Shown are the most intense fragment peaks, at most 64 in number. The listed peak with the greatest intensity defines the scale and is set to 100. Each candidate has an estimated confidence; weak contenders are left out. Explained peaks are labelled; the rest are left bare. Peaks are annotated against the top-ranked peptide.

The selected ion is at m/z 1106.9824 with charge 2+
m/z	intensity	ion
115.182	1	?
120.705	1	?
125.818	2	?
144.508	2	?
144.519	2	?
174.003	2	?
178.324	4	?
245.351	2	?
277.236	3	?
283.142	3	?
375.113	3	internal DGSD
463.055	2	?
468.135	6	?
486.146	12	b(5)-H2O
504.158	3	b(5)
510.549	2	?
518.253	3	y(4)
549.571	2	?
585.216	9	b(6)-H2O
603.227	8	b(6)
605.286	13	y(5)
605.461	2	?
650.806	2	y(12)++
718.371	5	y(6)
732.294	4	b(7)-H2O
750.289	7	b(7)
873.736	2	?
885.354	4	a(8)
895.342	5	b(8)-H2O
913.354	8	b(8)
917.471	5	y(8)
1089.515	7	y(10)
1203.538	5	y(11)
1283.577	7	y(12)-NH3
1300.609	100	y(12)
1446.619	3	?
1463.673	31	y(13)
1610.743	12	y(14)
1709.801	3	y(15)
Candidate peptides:
1. EDGSDVFYPNGDAQISQENK [high]
PTMs: none; Formula: C93H137N25O38; Calculated monoisotopic mass: 2211.9556 Da; Precursor mass error: -2.4 ppm

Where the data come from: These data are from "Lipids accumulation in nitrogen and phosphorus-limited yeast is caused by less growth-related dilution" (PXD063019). The study's record names Yarrowia lipolytica and Rhodotorula toruloides. Conditions of this sample: strain: IFO0880; material: cells; method: label-free data-dependent acquisition, Orbitrap Fusion Lumos. The peptides come from proteins digested with trypsin. Peptides were fragmented with HCD.